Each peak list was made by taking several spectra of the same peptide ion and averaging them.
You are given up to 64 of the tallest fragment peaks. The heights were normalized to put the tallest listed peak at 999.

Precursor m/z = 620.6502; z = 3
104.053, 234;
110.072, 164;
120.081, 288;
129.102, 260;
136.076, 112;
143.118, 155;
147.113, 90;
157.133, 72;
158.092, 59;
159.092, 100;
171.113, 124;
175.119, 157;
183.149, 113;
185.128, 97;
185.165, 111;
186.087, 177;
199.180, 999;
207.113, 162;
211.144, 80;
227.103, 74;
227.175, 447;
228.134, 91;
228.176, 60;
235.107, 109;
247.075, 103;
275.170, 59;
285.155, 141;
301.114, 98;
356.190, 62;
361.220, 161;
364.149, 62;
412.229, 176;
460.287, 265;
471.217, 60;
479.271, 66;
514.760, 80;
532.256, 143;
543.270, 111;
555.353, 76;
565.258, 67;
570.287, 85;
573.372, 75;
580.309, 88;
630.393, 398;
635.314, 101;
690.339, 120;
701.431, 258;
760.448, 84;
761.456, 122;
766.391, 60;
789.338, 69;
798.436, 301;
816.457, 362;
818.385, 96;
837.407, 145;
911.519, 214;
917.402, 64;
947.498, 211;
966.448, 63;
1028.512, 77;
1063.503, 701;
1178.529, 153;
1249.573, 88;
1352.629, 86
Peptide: LIVGLN[Deamidated]ADPEFFMHQK
ID confidence: 99%
Mods: deamidation on N6 | Molecular formula: C86H130N20O24S | Protein's organism: Escherichia coli
Assigned peaks: 199.18 a2, 1063.50 y8, 227.18 b2, 120.08 Imm-F, 129.10 y1-H2O, 104.05 Imm-M, 412.23 y3, 110.07 Imm-H, 1178.53 y9, 837.41 y6, 532.26 y8 2+, 690.34 y5, 543.27 y4, 147.11 y1, 1249.57 y10, 789.34 int. PEFFMH, 966.45 y7, 228.18 b2 isotope, 275.17 y2

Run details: Sample organism: Escherichia coli. Fragmentation = HCD.